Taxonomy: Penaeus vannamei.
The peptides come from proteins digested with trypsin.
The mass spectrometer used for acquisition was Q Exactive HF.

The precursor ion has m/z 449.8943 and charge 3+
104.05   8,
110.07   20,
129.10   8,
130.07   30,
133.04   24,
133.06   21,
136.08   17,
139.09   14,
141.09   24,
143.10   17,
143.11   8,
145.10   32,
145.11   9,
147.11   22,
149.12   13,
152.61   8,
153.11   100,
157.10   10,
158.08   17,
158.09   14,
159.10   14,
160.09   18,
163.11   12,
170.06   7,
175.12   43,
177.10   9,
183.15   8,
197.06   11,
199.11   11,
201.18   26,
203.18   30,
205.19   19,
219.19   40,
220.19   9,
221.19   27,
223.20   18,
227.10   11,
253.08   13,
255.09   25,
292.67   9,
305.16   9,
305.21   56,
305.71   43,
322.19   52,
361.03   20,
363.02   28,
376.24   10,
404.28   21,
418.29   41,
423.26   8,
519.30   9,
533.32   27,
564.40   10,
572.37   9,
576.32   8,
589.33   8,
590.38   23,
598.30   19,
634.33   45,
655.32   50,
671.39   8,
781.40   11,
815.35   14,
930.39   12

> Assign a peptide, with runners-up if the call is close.
(itraq8)-IDC(cam)GFEFR
ID confidence: near certain

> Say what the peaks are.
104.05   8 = ?,
110.07   20 = ?,
129.10   8 = ?,
130.07   30 = ?,
133.04   24 = C(cam) immonium,
133.06   21 = ?,
136.08   17 = ?,
139.09   14 = ?,
141.09   24 = ?,
143.10   17 = ?,
143.11   8 = ?,
145.10   32 = ?,
145.11   9 = ?,
147.11   22 = ?,
149.12   13 = ?,
152.61   8 = ?,
153.11   100 = ?,
157.10   10 = ?,
158.08   17 = ?,
158.09   14 = y1-NH3,
159.10   14 = ?,
160.09   18 = ?,
163.11   12 = ?,
170.06   7 = ?,
175.12   43 = y1,
177.10   9 = ?,
183.15   8 = ?,
197.06   11 = ?,
199.11   11 = ?,
201.18   26 = ?,
203.18   30 = ?,
205.19   19 = ?,
219.19   40 = ?,
220.19   9 = ?,
221.19   27 = ?,
223.20   18 = ?,
227.10   11 = ?,
253.08   13 = ?,
255.09   25 = ?,
292.67   9 = ?,
305.16   9 = y2-NH3,
305.21   56 = ?,
305.71   43 = ?,
322.19   52 = y2,
361.03   20 = ?,
363.02   28 = ?,
376.24   10 = ?,
404.28   21 = ?,
418.29   41 = b1,
423.26   8 = ?,
519.30   9 = ?,
533.32   27 = b2,
564.40   10 = ?,
572.37   9 = ?,
576.32   8 = ?,
589.33   8 = ?,
590.38   23 = ?,
598.30   19 = y4,
634.33   45 = ?,
655.32   50 = y5,
671.39   8 = ?,
781.40   11 = ?,
815.35   14 = y6,
930.39   12 = y7

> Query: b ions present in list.
b1 and b2.

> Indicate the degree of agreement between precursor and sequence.
A theoretical m/z of 449.8938 puts the error at +1.1 ppm.